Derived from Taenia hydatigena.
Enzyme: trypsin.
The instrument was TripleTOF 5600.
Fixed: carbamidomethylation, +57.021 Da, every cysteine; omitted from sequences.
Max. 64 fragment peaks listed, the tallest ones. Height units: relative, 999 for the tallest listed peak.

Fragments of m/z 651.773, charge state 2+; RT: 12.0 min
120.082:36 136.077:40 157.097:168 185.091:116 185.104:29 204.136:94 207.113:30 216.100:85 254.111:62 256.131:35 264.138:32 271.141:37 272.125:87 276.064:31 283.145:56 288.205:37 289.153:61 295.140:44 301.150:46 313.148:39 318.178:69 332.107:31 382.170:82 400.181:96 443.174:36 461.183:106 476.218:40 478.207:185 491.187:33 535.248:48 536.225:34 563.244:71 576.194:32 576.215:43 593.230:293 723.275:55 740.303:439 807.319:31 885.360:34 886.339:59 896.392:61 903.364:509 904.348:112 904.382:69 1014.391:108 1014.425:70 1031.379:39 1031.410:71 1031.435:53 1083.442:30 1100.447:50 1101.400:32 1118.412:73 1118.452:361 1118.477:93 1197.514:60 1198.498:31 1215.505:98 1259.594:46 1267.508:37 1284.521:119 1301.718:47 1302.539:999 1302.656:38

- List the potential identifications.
  SPSQYFDCNGK (confidence 99%)

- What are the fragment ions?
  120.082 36 F immonium
136.077 40 Y immonium
157.097 168 a2
185.091 116 b2
185.104 29 n/a
204.136 94 y2
207.113 30 n/a
216.100 85 internal SQ
254.111 62 b3-H2O
256.131 35 n/a
264.138 32 n/a
271.141 37 n/a
272.125 87 b3
276.064 31 internal DC
283.145 56 n/a
288.205 37 n/a
289.153 61 n/a
295.140 44 internal PSQ-H2O
301.150 46 y3-NH3
313.148 39 internal PSQ
318.178 69 y3
332.107 31 n/a
382.170 82 b4-H2O
400.181 96 b4
443.174 36 y7-H2O++
461.183 106 y4-NH3
476.218 40 n/a
478.207 185 y4
491.187 33 n/a
535.248 48 a5
536.225 34 n/a
563.244 71 b5
576.194 32 n/a
576.215 43 y5-NH3
593.230 293 y5
723.275 55 y6-NH3
740.303 439 y6
807.319 31 b7-H2O
885.360 34 y7-H2O
886.339 59 y7-NH3
896.392 61 n/a
903.364 509 y7
904.348 112 n/a
904.382 69 n/a
1014.391 108 y8-NH3
1014.425 70 n/a
1031.379 39 n/a
1031.410 71 n/a
1031.435 53 y8
1083.442 30 n/a
1100.447 50 y9-H2O
1101.400 32 n/a
1118.412 73 n/a
1118.452 361 y9
1118.477 93 n/a
1197.514 60 n/a
1198.498 31 y10-NH3
1215.505 98 y10
1259.594 46 n/a
1267.508 37 n/a
1284.521 119 n/a
1301.718 47 n/a
1302.539 999 precursor
1302.656 38 n/a

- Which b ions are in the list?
  b2, b3, b4 and b5.

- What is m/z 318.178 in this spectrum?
  The peak at m/z 318.178 belongs to y3, i.e. the last 3 residues (NGK), charge 1+.

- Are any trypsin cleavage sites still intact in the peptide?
  Zero.

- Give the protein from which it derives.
  Annexin A3 (TcWFU_007997, A0ABR4QI60, Taenia crassiceps), residues 7 to 17.